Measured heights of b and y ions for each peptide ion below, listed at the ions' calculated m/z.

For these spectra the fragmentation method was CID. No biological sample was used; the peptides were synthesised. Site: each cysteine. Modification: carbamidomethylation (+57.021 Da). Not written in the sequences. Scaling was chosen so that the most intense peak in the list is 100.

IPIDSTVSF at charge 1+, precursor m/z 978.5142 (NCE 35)
324.228	3	b3
439.255	27	b4
453.234	6	y4
526.287	13	b5
540.266	2	y5
627.335	20	b6
655.293	4	y6
726.403	100	b7
768.377	4	y7
813.435	38	b8
865.430	21	y8

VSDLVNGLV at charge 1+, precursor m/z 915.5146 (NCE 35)
415.219	2	b4
501.303	4	y5
514.287	9	b5
628.330	8	b6
685.352	8	b7
729.414	3	y7
798.436	100	b8
816.446	3	y8

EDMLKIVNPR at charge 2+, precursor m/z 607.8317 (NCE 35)
245.077	4	b2
272.172	4	y2
363.735	5	y6(2+)
376.117	14	b3
386.215	11	y3
420.277	3	y7(2+)
485.283	46	y4
489.201	4	b4
543.310	11	y9(2+)
598.367	100	y5
617.296	3	b5
726.462	27	y6
730.380	9	b6
829.449	4	b7
839.546	8	y7
943.492	3	b8

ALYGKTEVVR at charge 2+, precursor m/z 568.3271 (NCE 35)
175.119	3	y1
185.128	3	b2
274.187	1	y2
348.192	2	b3
366.224	3	y6(2+)
373.256	8	y3
394.735	6	y7(2+)
405.213	3	b4
476.267	100	y8(2+)
502.298	22	y4
533.308	19	b5
603.346	39	y5
634.356	3	b6
731.441	10	y6
763.398	3	b7
788.462	36	y7
862.467	3	b8
951.526	18	y8
961.535	4	b9

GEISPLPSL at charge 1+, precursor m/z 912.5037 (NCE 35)
316.187	35	y3
387.187	4	b4
429.271	3	y4
484.240	11	b5
526.324	70	y5
597.324	100	b6
613.356	24	y6
694.377	5	b7
726.440	8	y7
781.409	21	b8

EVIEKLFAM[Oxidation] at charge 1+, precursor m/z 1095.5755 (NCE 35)
342.202	1	b3
471.245	10	b4
497.243	2	y4
599.340	17	b5
625.338	14	y5
712.424	67	b6
754.380	15	y6
859.492	80	b7
867.464	12	y7
930.529	100	b8
966.533	3	y8